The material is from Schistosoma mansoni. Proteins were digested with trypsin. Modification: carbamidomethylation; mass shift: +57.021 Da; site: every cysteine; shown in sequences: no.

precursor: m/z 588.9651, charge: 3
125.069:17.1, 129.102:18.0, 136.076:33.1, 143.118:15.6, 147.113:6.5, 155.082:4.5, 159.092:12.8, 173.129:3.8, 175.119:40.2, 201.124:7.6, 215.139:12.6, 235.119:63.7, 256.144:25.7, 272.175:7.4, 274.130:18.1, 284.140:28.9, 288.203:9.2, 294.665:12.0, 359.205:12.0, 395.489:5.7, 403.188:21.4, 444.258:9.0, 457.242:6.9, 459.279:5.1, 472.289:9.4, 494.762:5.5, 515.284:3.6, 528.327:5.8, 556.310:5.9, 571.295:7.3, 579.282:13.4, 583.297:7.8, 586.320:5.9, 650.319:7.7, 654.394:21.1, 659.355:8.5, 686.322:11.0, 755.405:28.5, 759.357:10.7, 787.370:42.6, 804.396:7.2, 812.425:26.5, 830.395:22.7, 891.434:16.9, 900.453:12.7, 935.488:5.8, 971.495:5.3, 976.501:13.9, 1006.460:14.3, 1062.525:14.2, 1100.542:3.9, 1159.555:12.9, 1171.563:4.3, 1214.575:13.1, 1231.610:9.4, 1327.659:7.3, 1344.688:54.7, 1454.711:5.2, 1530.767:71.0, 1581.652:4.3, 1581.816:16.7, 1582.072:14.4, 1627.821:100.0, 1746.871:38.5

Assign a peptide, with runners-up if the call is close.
{"HPWLNEAITDEQRR": "99%"}

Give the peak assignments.
imm W = 159.092 | y1 = 175.119 | internal IT = 215.139 | b2 = 235.119 | internal PW-CO = 256.144 | internal PW = 284.140 | y4^2 = 294.665 | b3-H2O = 403.188 | y3 = 459.279 | y8^2 = 494.762 | y4-NH3 = 571.295 | y5-NH3 = 686.322 | b6-H2O = 759.357 | y6-NH3 = 787.370 | y6 = 804.396 | b7-H2O = 830.395 | y7-NH3 = 900.453 | y8-NH3 = 971.495 | y9-NH3 = 1100.542 | b10-H2O = 1159.555 | y10-NH3 = 1214.575 | y10 = 1231.610 | y11-NH3 = 1327.659 | y11 = 1344.688 | y12 = 1530.767 | y13 = 1627.821
Probably mixed in: DNKVVVPPDYGNTATKPIPATR, 4+, precursor 589.07. Ions: y4 = 444.258 | b4 = 457.242 | b5 = 556.310 | y6 = 654.394